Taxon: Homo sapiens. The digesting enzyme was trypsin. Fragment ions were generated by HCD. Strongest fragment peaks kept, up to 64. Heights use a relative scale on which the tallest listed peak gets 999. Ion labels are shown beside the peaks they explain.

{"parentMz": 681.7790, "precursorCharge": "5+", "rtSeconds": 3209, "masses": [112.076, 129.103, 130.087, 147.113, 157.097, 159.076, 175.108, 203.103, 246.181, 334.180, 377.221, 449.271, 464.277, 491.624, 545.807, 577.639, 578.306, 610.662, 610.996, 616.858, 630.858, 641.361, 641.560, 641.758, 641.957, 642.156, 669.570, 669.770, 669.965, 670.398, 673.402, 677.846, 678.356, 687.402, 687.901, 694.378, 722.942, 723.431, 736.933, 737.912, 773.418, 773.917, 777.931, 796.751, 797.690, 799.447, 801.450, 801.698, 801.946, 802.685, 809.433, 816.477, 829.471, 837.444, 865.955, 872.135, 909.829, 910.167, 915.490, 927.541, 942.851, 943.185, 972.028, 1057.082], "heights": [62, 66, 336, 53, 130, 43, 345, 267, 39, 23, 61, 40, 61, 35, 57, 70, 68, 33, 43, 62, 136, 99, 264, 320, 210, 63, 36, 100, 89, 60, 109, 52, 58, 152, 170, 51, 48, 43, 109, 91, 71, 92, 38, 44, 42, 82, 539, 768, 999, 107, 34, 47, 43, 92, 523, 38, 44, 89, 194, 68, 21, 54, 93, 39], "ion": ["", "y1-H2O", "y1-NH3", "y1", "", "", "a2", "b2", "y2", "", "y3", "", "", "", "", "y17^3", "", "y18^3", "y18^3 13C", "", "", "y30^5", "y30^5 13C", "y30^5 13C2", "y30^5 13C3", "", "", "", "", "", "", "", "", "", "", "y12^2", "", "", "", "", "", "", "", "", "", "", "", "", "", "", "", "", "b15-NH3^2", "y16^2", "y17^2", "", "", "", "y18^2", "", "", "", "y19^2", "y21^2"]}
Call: TTPGFRLVEKYGLLVGGAASHRYDLGGLVMVK
ID confidence: good, 90%
Calculated mass: 3403.8439 Da | Precursor mass error: +4.3 ppm | Bonds covered: 10 of 31 | Species: Homo sapiens | Precursor neutral mass: 3403.859 Da | Stretches of unproven order: P3-Y11, G12-L13, G17-S20, H21-V29